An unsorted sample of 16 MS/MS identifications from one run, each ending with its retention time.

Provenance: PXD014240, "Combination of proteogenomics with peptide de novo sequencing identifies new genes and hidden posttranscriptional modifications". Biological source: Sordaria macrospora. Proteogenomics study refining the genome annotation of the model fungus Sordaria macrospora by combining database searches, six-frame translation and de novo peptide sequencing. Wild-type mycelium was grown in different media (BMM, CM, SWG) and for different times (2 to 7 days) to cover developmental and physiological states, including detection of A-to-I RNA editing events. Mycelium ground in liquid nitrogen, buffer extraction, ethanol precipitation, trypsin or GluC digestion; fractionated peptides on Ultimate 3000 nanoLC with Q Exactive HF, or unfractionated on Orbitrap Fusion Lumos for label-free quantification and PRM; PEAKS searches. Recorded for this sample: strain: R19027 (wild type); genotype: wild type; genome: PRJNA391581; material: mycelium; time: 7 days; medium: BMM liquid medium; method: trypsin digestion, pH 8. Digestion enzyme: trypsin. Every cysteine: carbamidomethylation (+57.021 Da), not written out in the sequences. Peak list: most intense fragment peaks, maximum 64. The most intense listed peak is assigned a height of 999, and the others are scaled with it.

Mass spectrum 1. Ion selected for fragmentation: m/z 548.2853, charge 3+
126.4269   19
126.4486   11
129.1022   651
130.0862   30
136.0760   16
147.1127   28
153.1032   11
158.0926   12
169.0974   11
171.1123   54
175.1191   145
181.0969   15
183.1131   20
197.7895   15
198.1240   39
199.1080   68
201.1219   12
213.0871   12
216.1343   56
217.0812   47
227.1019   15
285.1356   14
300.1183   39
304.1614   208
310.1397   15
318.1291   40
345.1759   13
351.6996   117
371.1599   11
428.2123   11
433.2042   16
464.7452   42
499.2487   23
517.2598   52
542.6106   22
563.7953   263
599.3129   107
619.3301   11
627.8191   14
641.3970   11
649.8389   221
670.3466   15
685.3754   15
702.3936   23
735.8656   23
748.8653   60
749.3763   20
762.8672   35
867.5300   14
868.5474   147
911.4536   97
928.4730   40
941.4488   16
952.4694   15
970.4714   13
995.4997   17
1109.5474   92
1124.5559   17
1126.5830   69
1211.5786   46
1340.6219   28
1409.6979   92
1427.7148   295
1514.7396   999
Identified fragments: 175.1191 y1, 304.1614 y2, 433.2042 y3, 702.3936 y5, 351.6996 y5++, 928.4730 y7, 464.7452 y7++, 1126.5830 y9, 563.7953 y9++, 599.3129 y10++, 649.8389 y11++, 1427.7148 y12, 1514.7396 y13, 216.1343 b2, 345.1759 b3, 517.2598 b5, 941.4488 b9, 670.3466 b12++, 158.0926 y1-NH3, 911.4536 y7-NH3, 1109.5474 y9-NH3, 1409.6979 y12-H2O, 748.8653 y13-H2O++, 198.1240 b2-H2O, 199.1080 b2-NH3, 428.2123 b4-H2O, 499.2487 b5-H2O, 542.6106 p-NH3+++, 169.0974 int(AP), 217.0812 int(SE), 227.1019 int(PE), 300.1183 int(SET-H2O), 318.1291 int(SET)
Sequences that fit:
  KSETAPTPELREER [0.99]
Recorded at 9.4 min

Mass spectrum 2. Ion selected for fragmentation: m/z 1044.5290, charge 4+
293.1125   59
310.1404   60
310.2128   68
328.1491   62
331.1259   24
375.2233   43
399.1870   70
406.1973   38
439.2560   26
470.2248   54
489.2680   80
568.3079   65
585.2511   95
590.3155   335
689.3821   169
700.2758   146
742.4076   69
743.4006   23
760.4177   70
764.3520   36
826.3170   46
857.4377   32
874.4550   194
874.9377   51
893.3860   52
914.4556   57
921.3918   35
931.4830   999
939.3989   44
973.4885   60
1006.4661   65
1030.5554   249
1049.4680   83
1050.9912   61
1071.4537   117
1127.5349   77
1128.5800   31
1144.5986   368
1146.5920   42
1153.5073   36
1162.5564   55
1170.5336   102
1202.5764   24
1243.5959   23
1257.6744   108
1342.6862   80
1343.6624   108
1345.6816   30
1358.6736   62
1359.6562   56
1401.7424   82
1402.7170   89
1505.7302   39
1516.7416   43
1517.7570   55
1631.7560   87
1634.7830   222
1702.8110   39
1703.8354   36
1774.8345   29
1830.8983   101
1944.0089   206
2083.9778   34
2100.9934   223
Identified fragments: 375.2233 y3, 489.2680 y4, 590.3155 y5, 689.3821 y6, 760.4177 y7, 874.4550 y8, 931.4830 y9, 1030.5554 y10, 1144.5986 y11, 1257.6744 y12, 1401.7424 y14, 1516.7416 y15, 1631.7560 y16, 1702.8110 y17, 2100.9934 y21, 1050.9912 y21++, 742.4076 b8, 857.4377 b9, 1243.5959 b12, 1342.6862 b13, 1505.7302 b14, 1634.7830 b15, 743.4006 y7-NH3, 914.4556 y9-NH3, 2083.9778 y21-NH3, 470.2248 b5-NH3, 568.3079 b6-H2O, 1944.0089 b18-H2O, 1128.5800 b21-NH3++, 293.1125 int(YE), 310.1404 int(PTE-H2O), 328.1491 int(PTE), 331.1259 int(TND), 399.1870 int(PTEA), 406.1973 int(YEL), 585.2511 int(PTEAAD), 1517.7570 y15 isotope
Sequences that fit:
  LASQSVGVDEKEVYELLTIPTEAADDGSLNVGNAVTNDLK [0.99]
Recorded at 100.3 min

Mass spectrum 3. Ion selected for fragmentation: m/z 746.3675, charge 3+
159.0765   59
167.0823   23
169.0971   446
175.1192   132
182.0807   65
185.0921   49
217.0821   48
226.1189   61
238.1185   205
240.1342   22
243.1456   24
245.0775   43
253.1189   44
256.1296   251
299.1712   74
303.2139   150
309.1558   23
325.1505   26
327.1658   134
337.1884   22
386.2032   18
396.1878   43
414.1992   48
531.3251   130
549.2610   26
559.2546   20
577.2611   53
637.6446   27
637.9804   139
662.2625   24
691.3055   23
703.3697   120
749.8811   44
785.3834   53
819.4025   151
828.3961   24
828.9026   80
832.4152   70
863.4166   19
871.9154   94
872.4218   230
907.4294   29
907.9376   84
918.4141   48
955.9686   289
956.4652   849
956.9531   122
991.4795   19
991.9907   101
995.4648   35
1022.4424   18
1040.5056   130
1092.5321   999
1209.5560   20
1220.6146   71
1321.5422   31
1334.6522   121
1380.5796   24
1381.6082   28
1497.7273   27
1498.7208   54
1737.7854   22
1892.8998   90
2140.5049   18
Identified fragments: 175.1192 y1, 303.2139 y2, 531.3251 y4, 703.3697 y6, 832.4152 y7, 995.4648 y8, 1092.5321 y9, 1220.6146 y10, 1334.6522 y11, 1497.7273 y12, 828.3961 y14++, 871.9154 y15++, 907.4294 y16++, 955.9686 y17++, 991.4795 y18++, 159.0765 b2, 256.1296 b3, 327.1658 b4, 819.4025 y14-H2O++, 863.4166 y15-NH3++, 1892.8998 y17-H2O, 238.1185 b3-H2O, 309.1558 b4-H2O, 299.1712 a4, 167.0823 int(SP-H2O), 169.0971 int(PA), 185.0921 int(SP), 240.1342 int(APA), 243.1456 int(NK), 337.1884 int(PAPA), 414.1992 int(PASSA), 577.2611 int(PASSAY)
Sequences that fit:
  ASPAPASSAYNKPYEGDVEKR [0.99]
Recorded at 17.6 min

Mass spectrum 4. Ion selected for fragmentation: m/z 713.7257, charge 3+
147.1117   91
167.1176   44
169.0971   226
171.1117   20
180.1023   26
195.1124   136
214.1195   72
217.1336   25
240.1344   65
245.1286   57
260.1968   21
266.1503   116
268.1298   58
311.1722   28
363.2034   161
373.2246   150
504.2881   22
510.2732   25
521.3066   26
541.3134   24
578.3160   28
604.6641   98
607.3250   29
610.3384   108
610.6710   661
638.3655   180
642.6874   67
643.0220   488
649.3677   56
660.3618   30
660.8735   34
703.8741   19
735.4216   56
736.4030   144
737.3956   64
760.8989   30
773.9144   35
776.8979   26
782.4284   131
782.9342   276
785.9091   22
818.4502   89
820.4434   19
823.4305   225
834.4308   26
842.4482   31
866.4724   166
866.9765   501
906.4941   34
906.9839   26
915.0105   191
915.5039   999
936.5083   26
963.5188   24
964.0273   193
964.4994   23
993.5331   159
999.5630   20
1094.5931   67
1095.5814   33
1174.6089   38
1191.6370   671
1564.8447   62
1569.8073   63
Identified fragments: 147.1117 y1, 260.1968 y2, 521.3066 y4, 649.3677 y6, 736.4030 y7, 823.4305 y8, 936.5083 y9, 993.5331 y10, 1094.5931 y11, 1191.6370 y12, 660.3618 y13++, 782.4284 y15++, 866.4724 y17++, 915.0105 y18++, 963.5188 y19++, 642.6874 y19+++, 214.1195 b3, 311.1722 b4, 820.4434 b9, 504.2881 y4-NH3, 1174.6089 y12-NH3, 773.9144 y15-NH3++, 906.4941 y18-NH3++, 737.3956 b16-NH3++, 240.1344 int(AAP), 266.1503 int(APP), 363.2034 int(APPP), 373.2246 int(PFK), 510.2732 int(PPAPF), 541.3134 int(PAPFK), 607.3250 int(PPPAPF), 638.3655 int(PPAPFK)
Sequences that fit:
  AAAPPPAPFKPTGLSSGANFIK [0.99]
Recorded at 56.0 min

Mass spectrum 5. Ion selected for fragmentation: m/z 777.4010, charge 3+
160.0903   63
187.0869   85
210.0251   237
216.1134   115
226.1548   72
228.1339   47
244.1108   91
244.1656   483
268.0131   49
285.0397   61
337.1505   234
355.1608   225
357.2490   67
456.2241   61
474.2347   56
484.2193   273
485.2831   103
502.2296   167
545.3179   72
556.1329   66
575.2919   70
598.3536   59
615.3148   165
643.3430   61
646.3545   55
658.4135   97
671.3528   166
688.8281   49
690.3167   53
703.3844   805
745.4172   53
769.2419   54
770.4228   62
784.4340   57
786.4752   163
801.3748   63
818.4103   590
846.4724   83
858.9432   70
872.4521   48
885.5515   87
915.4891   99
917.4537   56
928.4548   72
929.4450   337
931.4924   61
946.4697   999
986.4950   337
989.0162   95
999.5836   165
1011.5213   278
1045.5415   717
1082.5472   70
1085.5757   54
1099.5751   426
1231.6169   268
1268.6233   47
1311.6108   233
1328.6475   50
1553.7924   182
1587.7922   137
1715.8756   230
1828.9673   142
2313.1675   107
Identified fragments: 545.3179 y4, 703.3844 y6, 818.4103 y7, 946.4697 y8, 1045.5415 y9, 1231.6169 y10, 1587.7922 y13, 1715.8756 y14, 1828.9673 y15, 355.1608 b4, 502.2296 b5, 615.3148 b6, 872.4521 b8, 986.4950 b9, 1099.5751 b10, 928.4548 y8-H2O, 929.4450 y8-NH3, 337.1505 b4-H2O, 484.2193 b5-H2O, 1082.5472 b10-NH3, 1268.6233 b11-NH3, 474.2347 a5, 228.1339 int(NL)
Sequences that fit:
  [Gln->pyro-Glu]-QAATFIKENLWVQDGTQNRK [0.99]
Recorded at 59.8 min

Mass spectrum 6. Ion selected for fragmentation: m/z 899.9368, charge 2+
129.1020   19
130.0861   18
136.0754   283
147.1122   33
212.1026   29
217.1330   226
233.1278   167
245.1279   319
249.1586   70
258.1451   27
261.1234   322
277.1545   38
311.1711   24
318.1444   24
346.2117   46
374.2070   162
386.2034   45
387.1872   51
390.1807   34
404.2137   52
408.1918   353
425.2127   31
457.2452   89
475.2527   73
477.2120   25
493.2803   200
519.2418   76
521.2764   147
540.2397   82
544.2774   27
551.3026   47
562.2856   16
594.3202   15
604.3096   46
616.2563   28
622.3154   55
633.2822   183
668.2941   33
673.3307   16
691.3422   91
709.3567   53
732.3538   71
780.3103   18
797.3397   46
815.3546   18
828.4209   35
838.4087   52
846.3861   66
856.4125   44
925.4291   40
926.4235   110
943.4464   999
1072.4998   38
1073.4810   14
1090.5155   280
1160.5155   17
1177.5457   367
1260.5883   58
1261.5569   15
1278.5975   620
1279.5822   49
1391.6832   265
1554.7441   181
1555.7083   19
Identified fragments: 147.1122 y1, 404.2137 y3, 519.2418 y4, 633.2822 y5, 732.3538 y6, 846.3861 y7, 943.4464 y8, 1090.5155 y9, 1177.5457 y10, 1278.5975 y11, 1391.6832 y12, 1554.7441 y13, 245.1279 b2, 408.1918 b3, 521.2764 b4, 622.3154 b5, 709.3567 b6, 856.4125 b7, 129.1020 y1-H2O, 130.0861 y1-NH3, 258.1451 y2-H2O, 386.2034 y3-H2O, 387.1872 y3-NH3, 616.2563 y5-NH3, 925.4291 y8-H2O, 926.4235 y8-NH3, 1072.4998 y9-H2O, 1073.4810 y9-NH3, 1160.5155 y10-NH3, 1260.5883 y11-H2O, 1261.5569 y11-NH3, 390.1807 b3-H2O, 604.3096 b5-H2O, 691.3422 b6-H2O, 838.4087 b7-H2O, 217.1330 a2, 493.2803 a4, 212.1026 int(PN), 233.1278 int(PY-CO), 249.1586 int(YI-CO), 261.1234 int(PY), 277.1545 int(YI), 311.1711 int(PNV), 374.2070 int(PYI), 425.2127 int(PNVN), 475.2527 int(PYIT), 540.2397 int(PNVND), 562.2856 int(PYITS), 136.0754 immonium Y
Sequences that fit:
  FPYITSFPNVNDQEK [0.99]
Recorded at 67.6 min

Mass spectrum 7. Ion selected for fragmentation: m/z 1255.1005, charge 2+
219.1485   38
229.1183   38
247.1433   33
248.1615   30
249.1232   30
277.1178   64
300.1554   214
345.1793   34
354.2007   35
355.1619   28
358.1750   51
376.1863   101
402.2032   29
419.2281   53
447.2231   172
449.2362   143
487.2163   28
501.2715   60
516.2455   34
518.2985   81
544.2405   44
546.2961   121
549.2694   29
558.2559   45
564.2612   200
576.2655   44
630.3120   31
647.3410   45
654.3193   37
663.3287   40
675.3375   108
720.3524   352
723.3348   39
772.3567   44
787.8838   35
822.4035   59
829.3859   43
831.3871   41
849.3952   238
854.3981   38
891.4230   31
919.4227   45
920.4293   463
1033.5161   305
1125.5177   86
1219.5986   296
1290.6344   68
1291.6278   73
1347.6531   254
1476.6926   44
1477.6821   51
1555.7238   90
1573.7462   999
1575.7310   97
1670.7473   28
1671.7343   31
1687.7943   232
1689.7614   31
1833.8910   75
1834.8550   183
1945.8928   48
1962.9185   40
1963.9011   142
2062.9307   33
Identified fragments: 248.1615 y2, 449.2362 y4, 564.2612 y5, 663.3287 y6, 720.3524 y7, 849.3952 y8, 920.4293 y9, 1219.5986 y11, 1290.6344 y12, 1347.6531 y13, 1573.7462 y15, 1687.7943 y16, 1834.8550 y17, 1963.9011 y18, 300.1554 b3, 447.2231 b4, 546.2961 b5, 675.3375 b6, 822.4035 b7, 1476.6926 b13, 345.1793 y3-NH3, 831.3871 y8-H2O, 1555.7238 y15-H2O, 1670.7473 y16-NH3, 1945.8928 y18-H2O, 919.4227 b8-NH3, 419.2281 a4, 518.2985 a5, 647.3410 a6, 219.1485 int(FV-CO), 229.1183 int(VE), 247.1433 int(FV), 249.1232 int(EF-CO), 277.1178 int(EF), 355.1619 int(PEGA), 358.1750 int(EFV-H2O), 376.1863 int(EFV), 1291.6278 y12 isotope
Sequences that fit:
  GLEFVEFNPEGAWLAEGVDSNTK [0.99]
Recorded at 93.4 min

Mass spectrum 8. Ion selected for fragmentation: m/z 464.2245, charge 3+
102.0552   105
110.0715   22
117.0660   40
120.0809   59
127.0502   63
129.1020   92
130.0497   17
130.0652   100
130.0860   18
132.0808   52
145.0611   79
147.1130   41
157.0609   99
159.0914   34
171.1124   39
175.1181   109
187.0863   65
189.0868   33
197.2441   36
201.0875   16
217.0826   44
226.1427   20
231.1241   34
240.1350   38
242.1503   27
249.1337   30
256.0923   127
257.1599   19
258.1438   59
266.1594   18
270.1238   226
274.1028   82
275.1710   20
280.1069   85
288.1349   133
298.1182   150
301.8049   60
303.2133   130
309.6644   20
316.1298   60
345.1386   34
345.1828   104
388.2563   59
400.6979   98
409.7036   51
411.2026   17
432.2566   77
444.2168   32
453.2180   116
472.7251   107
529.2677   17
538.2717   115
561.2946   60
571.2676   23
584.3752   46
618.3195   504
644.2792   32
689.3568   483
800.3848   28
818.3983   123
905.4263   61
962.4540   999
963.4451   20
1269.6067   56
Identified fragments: 175.1181 y1, 303.2133 y2, 432.2566 y3, 561.2946 y4, 618.3195 y5, 309.6644 y5++, 689.3568 y6, 345.1828 y6++, 818.3983 y7, 409.7036 y7++, 905.4263 y8, 453.2180 y8++, 962.4540 y9, 538.2717 y10++, 316.1298 b2, 800.3848 y7-H2O, 400.6979 y7-H2O++, 444.2168 y8-H2O++, 472.7251 y9-H2O++, 529.2677 y10-H2O++, 298.1182 b2-H2O, 411.2026 b3-H2O, 102.0552 a1, 288.1349 a2, 117.0660 int(GS-CO), 127.0502 int(GS-H2O), 145.0611 int(GS), 171.1124 int(IG), 189.0868 int(SE-CO), 201.0875 int(EA), 217.0826 int(SE), 240.1350 int(EK-H2O), 256.0923 int(GSE-H2O), 258.1438 int(EK), 274.1028 int(GSE), 345.1386 int(GSEA), 159.0914 immonium W
Sequences that fit:
  EWIGSEAGEEKR [0.99]
Recorded at 16.6 min

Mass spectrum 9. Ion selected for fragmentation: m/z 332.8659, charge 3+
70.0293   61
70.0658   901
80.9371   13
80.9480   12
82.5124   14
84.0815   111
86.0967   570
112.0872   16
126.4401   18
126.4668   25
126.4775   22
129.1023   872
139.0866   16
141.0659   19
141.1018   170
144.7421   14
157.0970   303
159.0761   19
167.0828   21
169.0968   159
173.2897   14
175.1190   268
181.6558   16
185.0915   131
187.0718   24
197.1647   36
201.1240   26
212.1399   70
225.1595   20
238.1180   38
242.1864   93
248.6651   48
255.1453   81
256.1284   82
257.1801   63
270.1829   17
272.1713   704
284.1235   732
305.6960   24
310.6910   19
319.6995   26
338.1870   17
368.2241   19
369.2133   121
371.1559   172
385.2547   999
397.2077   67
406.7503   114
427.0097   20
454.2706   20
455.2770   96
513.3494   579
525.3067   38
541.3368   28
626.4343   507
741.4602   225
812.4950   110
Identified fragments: 175.1190 y1, 272.1713 y2, 385.2547 y3, 513.3494 y4, 257.1801 y4++, 626.4343 y5, 741.4602 y6, 812.4950 y7, 406.7503 y7++, 455.2770 y8++, 185.0915 b2, 256.1284 b3, 371.1559 b4, 255.1453 y2-NH3, 368.2241 y3-NH3, 248.6651 y4-NH3++, 167.0828 b2-H2O, 238.1180 b3-H2O, 157.0970 a2, 141.1018 int(PA-CO), 159.0761 int(AD-CO), 169.0968 int(PA), 187.0718 int(AD), 242.1864 int(LK), 284.1235 int(PAD), 397.2077 int(PADL), 70.0658 immonium P, 84.0815 immonium K-NH3, 86.0967 immonium L/I, 112.0872 immonium R-NH3
Sequences that fit:
  SPADLKLPR [0.99]
Recorded at 24.9 min

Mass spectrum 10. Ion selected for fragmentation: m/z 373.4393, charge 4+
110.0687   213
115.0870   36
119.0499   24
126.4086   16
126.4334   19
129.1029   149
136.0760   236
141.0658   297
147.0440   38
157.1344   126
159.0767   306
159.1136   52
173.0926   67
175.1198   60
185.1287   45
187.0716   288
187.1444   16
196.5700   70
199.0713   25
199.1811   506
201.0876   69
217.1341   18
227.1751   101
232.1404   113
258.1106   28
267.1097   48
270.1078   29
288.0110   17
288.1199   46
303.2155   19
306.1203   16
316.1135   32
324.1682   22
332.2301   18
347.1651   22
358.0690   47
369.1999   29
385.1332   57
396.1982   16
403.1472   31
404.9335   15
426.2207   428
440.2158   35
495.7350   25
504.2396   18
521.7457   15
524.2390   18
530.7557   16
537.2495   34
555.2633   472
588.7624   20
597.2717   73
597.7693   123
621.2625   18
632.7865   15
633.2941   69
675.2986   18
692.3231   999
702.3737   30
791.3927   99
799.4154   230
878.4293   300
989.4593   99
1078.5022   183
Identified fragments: 175.1198 y1, 232.1404 y2, 369.1999 y3, 426.2207 y4, 555.2633 y5, 692.3231 y6, 791.3927 y7, 396.1982 y7++, 878.4293 y8, 504.2396 y9++, 1078.5022 y10, 597.2717 y11++, 632.7865 y12++, 227.1751 b2, 799.4154 b8, 537.2495 y5-H2O, 675.2986 y6-NH3, 989.4593 y9-H2O, 530.7557 y10-H2O++, 199.1811 a2, 157.1344 int(LA-CO), 159.0767 int(AD-CO), 173.0926 int(AE-CO), 185.1287 int(LA), 187.0716 int(AD), 201.0876 int(AE), 258.1106 int(ADA), 267.1097 int(HE), 270.1078 int(AES-H2O), 288.1199 int(AES), 316.1135 int(DAE), 324.1682 int(SVH), 403.1472 int(DAES)
Sequences that fit:
  LLADAESVHEGHGR [0.99]
Recorded at 9.9 min

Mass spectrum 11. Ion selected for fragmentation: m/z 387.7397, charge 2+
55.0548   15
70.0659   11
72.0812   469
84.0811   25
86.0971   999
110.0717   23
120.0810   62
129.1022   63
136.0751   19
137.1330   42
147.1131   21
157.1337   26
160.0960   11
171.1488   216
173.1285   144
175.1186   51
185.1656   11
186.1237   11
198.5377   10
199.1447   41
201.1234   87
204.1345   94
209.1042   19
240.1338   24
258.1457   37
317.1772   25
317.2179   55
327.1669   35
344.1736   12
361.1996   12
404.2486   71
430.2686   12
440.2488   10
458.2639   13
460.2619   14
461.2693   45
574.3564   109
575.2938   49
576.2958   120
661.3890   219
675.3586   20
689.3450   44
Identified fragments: 147.1131 y1, 204.1345 y2, 317.2179 y3, 404.2486 y4, 574.3564 y6, 661.3890 y7, 201.1234 b2, 258.1457 b3, 458.2639 b5, 129.1022 y1-H2O, 186.1237 y2-H2O, 240.1338 b3-H2O, 440.2488 b5-H2O, 173.1285 a2, 430.2686 a5, 84.0811 immonium K-NH3, 86.0971 immonium L/I
Sequences that fit:
  ISGLSLGK [0.95]
Recorded at 29.0 min

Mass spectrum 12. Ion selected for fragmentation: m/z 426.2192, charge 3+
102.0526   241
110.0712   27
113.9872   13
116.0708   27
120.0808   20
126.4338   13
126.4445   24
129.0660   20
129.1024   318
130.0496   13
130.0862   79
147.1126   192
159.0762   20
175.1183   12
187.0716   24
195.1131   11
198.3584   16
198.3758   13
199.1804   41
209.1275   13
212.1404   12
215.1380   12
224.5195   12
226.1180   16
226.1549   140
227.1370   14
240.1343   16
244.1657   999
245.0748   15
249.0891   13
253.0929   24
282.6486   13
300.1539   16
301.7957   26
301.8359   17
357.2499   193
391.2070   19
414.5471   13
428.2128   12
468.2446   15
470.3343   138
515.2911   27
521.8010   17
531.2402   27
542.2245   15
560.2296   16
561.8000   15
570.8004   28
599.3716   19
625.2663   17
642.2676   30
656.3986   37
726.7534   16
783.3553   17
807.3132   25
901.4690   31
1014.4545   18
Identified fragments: 147.1126 y1, 244.1657 y2, 357.2499 y3, 470.3343 y4, 599.3716 y5, 656.3986 y6, 249.0891 b2, 807.3132 b7, 129.1024 y1-H2O, 130.0862 y1-NH3, 226.1549 y2-H2O, 227.1370 y2-NH3, 428.2128 b4-CH4SO, 159.0762 int(EG-CO), 187.0716 int(EG), 245.0748 int(DE), 300.1539 int(GEL)
Sequences that fit:
  M[Oxidation]TKDEGELLPK [0.99]
Recorded at 15.8 min

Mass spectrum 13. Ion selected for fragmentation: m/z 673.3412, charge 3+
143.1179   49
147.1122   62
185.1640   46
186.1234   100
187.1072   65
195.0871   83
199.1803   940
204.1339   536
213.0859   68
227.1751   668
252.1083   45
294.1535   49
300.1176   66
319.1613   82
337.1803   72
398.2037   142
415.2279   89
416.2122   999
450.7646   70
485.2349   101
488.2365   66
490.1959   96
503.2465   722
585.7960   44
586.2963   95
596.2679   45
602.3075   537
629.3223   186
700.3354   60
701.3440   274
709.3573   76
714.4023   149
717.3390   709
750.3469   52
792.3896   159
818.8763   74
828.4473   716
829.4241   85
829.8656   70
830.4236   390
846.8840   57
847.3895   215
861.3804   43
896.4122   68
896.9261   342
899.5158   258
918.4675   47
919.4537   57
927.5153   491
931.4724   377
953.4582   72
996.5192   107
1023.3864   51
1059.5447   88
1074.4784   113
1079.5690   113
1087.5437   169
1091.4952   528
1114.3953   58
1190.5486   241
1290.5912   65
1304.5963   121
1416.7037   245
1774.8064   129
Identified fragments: 147.1122 y1, 204.1339 y2, 319.1613 y3, 416.2122 y4, 503.2465 y5, 602.3075 y6, 717.3390 y7, 830.4236 y8, 931.4724 y9, 1091.4952 y10, 1304.5963 y12, 846.8840 y16++, 896.4122 y17++, 227.1751 b2, 714.4023 b7, 828.4473 b8, 927.5153 b9, 1087.5437 b10, 1416.7037 b13, 186.1234 y2-H2O, 187.1072 y2-NH3, 398.2037 y4-H2O, 485.2349 y5-H2O, 1074.4784 y10-NH3, 1774.8064 y17-NH3, 585.7960 b11-H2O++, 700.3354 b13-NH3++, 199.1803 a2, 899.5158 a9, 1059.5447 a10, 195.0871 int(GH), 213.0859 int(PD), 252.1083 int(HN), 294.1535 int(VGH), 300.1176 int(SPD), 490.1959 int(CTLD)
Sequences that fit:
  LLVGHGHNVCTLDVSPDGK [0.99]
Recorded at 32.6 min

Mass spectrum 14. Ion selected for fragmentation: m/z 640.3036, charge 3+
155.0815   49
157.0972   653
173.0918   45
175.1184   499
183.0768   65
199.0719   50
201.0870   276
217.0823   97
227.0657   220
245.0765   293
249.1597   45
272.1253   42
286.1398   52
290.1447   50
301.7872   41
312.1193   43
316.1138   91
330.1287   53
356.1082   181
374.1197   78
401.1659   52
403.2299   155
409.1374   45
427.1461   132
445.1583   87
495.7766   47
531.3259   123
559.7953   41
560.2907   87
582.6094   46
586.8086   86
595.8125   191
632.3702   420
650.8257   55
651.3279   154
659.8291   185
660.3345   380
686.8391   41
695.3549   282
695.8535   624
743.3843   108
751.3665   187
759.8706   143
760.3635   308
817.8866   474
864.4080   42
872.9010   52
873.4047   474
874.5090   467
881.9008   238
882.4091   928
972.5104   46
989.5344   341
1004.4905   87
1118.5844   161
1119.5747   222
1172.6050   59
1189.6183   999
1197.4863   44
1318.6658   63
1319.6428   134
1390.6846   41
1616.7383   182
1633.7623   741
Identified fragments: 175.1184 y1, 290.1447 y2, 403.2299 y3, 531.3259 y4, 632.3702 y5, 874.5090 y7, 989.5344 y8, 1118.5844 y9, 559.7953 y9++, 1189.6183 y10, 1318.6658 y11, 659.8291 y11++, 695.3549 y12++, 759.8706 y13++, 1633.7623 y14, 881.9008 y15++, 157.0972 b2, 286.1398 b3, 401.1659 b4, 872.9010 b16++, 972.5104 y8-NH3, 1172.6050 y10-NH3, 586.8086 y10-NH3++, 650.8257 y11-H2O++, 651.3279 y11-NH3++, 686.8391 y12-NH3++, 751.3665 y13-NH3++, 1616.7383 y14-NH3, 873.4047 y15-NH3++, 173.0918 int(EA-CO), 183.0768 int(EA-H2O), 201.0870 int(EA), 217.0823 int(ED-CO), 227.0657 int(ED-H2O), 245.0765 int(ED), 272.1253 int(AEA), 312.1193 int(EAE-H2O), 316.1138 int(DEA), 330.1287 int(EAE), 356.1082 int(EDE-H2O), 374.1197 int(EDE), 445.1583 int(EDEA)
Sequences that fit:
  GVEDEAEAEDNKTKLDR [0.99]
Recorded at 14.6 min

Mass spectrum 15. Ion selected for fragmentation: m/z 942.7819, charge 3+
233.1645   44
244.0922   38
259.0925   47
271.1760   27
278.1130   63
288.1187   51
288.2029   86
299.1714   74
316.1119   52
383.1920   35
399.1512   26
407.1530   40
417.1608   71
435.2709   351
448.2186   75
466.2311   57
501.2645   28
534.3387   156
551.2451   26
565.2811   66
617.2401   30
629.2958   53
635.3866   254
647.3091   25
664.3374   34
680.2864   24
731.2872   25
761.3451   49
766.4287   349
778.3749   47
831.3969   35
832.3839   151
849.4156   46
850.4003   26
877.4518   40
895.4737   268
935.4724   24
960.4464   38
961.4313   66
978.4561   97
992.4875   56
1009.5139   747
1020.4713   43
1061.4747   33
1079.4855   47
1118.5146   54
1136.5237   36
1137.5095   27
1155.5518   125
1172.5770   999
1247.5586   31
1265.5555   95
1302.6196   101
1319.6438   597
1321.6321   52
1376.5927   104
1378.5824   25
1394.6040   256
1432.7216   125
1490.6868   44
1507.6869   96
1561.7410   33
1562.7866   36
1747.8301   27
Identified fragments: 288.2029 y2, 435.2709 y3, 534.3387 y4, 635.3866 y5, 766.4287 y6, 895.4737 y7, 1009.5139 y8, 1172.5770 y9, 1319.6438 y10, 1432.7216 y11, 1747.8301 y14, 299.1714 b3, 501.2645 b5, 664.3374 b6, 778.3749 b7, 849.4156 b8, 978.4561 b9, 1079.4855 b10, 1136.5237 b11, 1265.5555 b12, 1394.6040 b13, 1507.6869 b14, 877.4518 y7-H2O, 992.4875 y8-NH3, 1155.5518 y9-NH3, 1302.6196 y10-NH3, 383.1920 b4-NH3, 647.3091 b6-NH3, 761.3451 b7-NH3, 831.3969 b8-H2O, 832.3839 b8-NH3, 960.4464 b9-H2O, 961.4313 b9-NH3, 1061.4747 b10-H2O, 1118.5146 b11-H2O, 1247.5586 b12-H2O, 1376.5927 b13-H2O, 271.1760 a3, 244.0922 int(NE), 259.0925 int(EE), 278.1130 int(YN), 288.1187 int(ETG), 316.1119 int(GEE), 407.1530 int(YNE), 417.1608 int(ETGE)
Sequences that fit:
  QGITTYNAETGEELFYNEMTVFLR [0.99]
Recorded at 106.6 min

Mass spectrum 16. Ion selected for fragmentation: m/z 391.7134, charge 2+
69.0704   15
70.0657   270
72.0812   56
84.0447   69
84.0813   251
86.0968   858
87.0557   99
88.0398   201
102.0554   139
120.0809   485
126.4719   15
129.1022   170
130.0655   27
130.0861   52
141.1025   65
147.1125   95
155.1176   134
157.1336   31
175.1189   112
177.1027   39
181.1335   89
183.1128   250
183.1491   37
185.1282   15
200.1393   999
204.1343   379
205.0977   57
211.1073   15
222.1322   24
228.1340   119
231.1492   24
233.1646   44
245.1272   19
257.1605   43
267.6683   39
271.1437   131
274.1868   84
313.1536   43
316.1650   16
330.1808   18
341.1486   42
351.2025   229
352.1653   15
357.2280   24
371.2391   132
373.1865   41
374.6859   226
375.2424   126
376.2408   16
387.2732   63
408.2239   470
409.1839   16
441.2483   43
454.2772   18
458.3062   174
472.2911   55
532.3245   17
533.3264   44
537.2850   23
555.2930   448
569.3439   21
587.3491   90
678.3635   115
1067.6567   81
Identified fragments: 147.1125 y1, 204.1343 y2, 351.2025 y3, 408.2239 y4, 555.2930 y5, 228.1340 b2, 129.1022 y1-H2O, 130.0861 y1-NH3, 211.1073 b2-NH3, 87.0557 a1, 200.1393 a2, 177.1027 int(FG-CO), 205.0977 int(FG), 352.1653 int(FGF), 409.1839 int(FGFG), 84.0813 immonium K-NH3, 86.0968 immonium L/I, 120.0809 immonium F
Sequences that fit:
  NLFGFGK [0.99]
Recorded at 48.3 min